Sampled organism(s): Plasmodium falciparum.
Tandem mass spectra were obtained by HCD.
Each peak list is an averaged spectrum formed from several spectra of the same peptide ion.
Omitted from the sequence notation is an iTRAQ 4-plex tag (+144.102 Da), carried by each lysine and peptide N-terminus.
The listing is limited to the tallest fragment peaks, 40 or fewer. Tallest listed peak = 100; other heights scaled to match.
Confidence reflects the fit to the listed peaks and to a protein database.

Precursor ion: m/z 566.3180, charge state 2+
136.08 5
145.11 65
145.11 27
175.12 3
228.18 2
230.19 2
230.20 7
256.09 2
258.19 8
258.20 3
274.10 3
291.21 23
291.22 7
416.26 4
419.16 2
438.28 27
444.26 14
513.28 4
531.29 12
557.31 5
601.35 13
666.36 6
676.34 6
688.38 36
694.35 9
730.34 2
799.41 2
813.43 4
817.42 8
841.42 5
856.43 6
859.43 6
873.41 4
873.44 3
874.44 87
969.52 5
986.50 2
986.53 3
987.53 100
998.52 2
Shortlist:
- IGESYFK	99%
Modified residues: only the fixed ones
Calculated mass: 1130.6215 Da
Share of listed intensity explained: 67%
Protein: Calcium-dependent protein kinase 1 (CDPK1, P62344)
Organism: Plasmodium falciparum
Order not shown by the fragments: none
Peak identities: 136.08 immonium Y, 145.11 cleaved tag, 230.20 a1, 256.09 int GES-H2O, 258.19 b1, 274.10 int GES, 291.21 y1, 416.26 a3, 438.28 y2, 444.26 b3, 513.28 b4-H2O, 531.29 b4, 557.31 parent-H2O++, 601.35 y3, 666.36 a5, 676.34 b5-H2O, 688.38 y4, 694.35 b5, 799.41 y5-H2O, 813.43 a6, 817.42 y5, 841.42 b6, 856.43 y6-H2O, 874.44 y6